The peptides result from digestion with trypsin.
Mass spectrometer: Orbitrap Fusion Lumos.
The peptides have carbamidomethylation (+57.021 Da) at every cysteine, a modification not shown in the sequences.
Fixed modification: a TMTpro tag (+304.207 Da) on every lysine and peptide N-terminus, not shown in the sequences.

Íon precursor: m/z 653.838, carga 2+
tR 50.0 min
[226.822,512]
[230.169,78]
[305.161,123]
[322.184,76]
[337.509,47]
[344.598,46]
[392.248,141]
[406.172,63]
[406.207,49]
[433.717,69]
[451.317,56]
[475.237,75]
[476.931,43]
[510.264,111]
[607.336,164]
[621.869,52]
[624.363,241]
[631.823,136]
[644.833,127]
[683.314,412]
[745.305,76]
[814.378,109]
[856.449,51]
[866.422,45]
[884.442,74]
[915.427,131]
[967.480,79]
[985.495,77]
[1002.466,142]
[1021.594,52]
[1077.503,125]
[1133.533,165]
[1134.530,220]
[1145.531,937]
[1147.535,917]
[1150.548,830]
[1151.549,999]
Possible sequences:
1. STNW(+3.99)STFR (high)
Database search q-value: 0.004; From protein: Fibronectin type-III domain-containing protein (Bd3610, Q6MHD9); Neutral mass: 1305.661 Da
What each peak is:
mz,ion
322.184,y2
510.264,y4
814.378,y6
915.427,y7
392.248,b1
607.336,b3
884.442,b5
985.495,b6
305.161,y2-NH3
406.207,y3-NH3
683.314,y5-NH3
866.422,b5-H2O
967.480,b6-H2O
856.449,a5
644.833,p-H2O 2+
406.172,int. TNW(+3.99)